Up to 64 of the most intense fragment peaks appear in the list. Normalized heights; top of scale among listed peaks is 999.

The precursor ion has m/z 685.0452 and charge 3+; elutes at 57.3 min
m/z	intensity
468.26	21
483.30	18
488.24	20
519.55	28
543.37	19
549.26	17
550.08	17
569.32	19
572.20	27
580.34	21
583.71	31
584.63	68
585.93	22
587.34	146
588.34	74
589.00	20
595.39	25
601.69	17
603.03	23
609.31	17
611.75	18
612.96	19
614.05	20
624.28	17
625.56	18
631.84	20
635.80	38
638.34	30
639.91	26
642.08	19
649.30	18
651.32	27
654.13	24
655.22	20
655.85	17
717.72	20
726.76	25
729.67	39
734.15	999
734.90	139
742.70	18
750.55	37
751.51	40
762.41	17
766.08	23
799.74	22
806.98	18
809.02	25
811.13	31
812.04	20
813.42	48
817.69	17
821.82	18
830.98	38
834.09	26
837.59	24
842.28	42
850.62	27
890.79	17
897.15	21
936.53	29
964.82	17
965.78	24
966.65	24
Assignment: TLMGALKLNLGGAPEGPAGTGK
Conf.: 0.40
Lower-ranked matches: none
Precursor neutral mass: 2052.114 Da
Peak identities: {"813.42": "y9", "587.34": "y7 or b6", "734.15": "y16^2+ or b15^2+"}

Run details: Organism(s): Homo sapiens. Experimental condition: material: cancer cells. Digestion enzyme: trypsin. These are CID spectra acquired on LTQ Orbitrap Velos. Low-resolution MS/MS; allow 0.5 m/z on fragment masses.